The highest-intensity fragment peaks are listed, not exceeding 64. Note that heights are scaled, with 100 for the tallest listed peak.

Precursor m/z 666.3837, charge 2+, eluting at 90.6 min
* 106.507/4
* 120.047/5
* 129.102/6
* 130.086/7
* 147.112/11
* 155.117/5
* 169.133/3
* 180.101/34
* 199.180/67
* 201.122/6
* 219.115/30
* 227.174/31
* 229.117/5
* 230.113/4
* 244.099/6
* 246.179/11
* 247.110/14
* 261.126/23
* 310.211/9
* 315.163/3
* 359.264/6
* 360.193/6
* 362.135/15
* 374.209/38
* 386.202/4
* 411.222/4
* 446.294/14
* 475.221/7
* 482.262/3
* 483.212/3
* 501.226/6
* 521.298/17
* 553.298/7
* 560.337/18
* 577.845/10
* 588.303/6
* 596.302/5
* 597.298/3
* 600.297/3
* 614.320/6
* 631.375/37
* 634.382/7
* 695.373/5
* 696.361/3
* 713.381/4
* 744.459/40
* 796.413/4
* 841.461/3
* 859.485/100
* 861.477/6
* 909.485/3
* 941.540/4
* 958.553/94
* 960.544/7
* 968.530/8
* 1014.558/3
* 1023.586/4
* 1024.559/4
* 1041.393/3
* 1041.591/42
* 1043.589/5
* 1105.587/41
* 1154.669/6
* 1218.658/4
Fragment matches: 147.11 y1, 246.18 y2, 359.26 y3, 446.29 y4, 560.34 y5, 631.38 y6, 744.46 y7, 859.49 y8, 958.55 y9, 1105.59 y10, 553.30 y10(2+), 227.17 b2, 374.21 b3, 588.30 b5, 129.10 y1-H2O, 130.09 y1-NH3, 1041.59 y10-CH4SO, 521.30 y10-CH4SO(2+), 1154.67 y11-CH4SO, 310.21 b3-CH4SO, 199.18 a2, 634.38 parent-CH4SO(2+), 201.12 internal SL, 219.12 internal M[Oxidation]V-CO, 229.12 internal DL, 247.11 internal M[Oxidation]V, 261.13 internal LM[Oxidation], 315.16 internal NSL, 360.19 internal LM[Oxidation]V, 362.14 internal M[Oxidation]VD, 386.20 internal LANS, 475.22 internal LM[Oxidation]VD
Candidate sequences: {"ILM[Oxidation]VDLANSLVK": 0.99}
Mods: oxidation on M3
Molecular formula: C59H106N14O18S
Error: -0.1 ppm
Matched intensity: 81%
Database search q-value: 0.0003
Source protein: CooT family nickel-binding protein (GXM18_01105, A0ABX6J5T5)
Location: 45-56
Residues whose order the peaks leave open: none

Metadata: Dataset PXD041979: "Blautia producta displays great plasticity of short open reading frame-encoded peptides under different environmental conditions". The sample was prepared from Blautia producta ATCC 27340 = DSM 2950. Recorded for this sample: strain: DSM 2950; genome: CP039126; material: cells; time: exponential phase; medium: YCFA; extract: low-molecular-weight fraction, basic depletion (ACN/TEAB). The protease here was trypsin. Fragmentation type: HCD.